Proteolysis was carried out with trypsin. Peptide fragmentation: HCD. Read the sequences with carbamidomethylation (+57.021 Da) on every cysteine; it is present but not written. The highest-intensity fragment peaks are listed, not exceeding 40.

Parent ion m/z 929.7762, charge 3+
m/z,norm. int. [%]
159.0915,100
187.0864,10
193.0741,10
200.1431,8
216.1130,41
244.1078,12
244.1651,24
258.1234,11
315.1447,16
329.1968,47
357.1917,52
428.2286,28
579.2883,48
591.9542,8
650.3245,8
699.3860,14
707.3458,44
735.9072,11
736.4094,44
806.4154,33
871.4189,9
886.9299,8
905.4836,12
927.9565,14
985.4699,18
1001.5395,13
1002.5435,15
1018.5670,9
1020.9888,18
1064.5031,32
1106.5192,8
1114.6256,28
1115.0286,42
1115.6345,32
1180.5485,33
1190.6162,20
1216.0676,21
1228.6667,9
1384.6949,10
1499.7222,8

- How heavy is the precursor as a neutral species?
  2786.307 Da = 3 × (m/z − 1.00728).

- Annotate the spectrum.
  y5 = 579.29 | y6 +A = 650.32 | y7 +G = 707.35 | y8 +V = 806.42 | y9 +V = 905.48 | y10 +L = 1018.57 | y12 +GD = 1190.62 | y14 +GH = 1384.69 | y15 +D = 1499.72 | y17²⁺ +NQ = 871.42 | y18²⁺ +L = 927.96 | y19²⁺ +D = 985.47 | y20²⁺ +A = 1020.99 | y21²⁺ +S = 1064.50 | y22²⁺ +T = 1115.03 | y23²⁺ +M = 1180.55 | y24²⁺ +A = 1216.07 | b3 +LGW = 357.19 | b4 +A = 428.23 | y10-NH3 = 1001.54 | y22-NH3²⁺ = 1106.52 | a3 = 329.20 | int. GW-CO = 216.11 | int. GW = 244.11 | int. WA = 258.12 | int. GWA = 315.14 | W immonium = 159.09 | y10-NH3 isotope = 1002.54

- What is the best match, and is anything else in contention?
  LGWAMTSADLNQDGHGDLVVGAPGYSR
Match probability: 99%

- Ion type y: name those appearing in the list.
  y5, y6, y7, y8, y9, y10, y12, y14, y15, y17, y18, y19, y20, y21, y22, y23 and y24.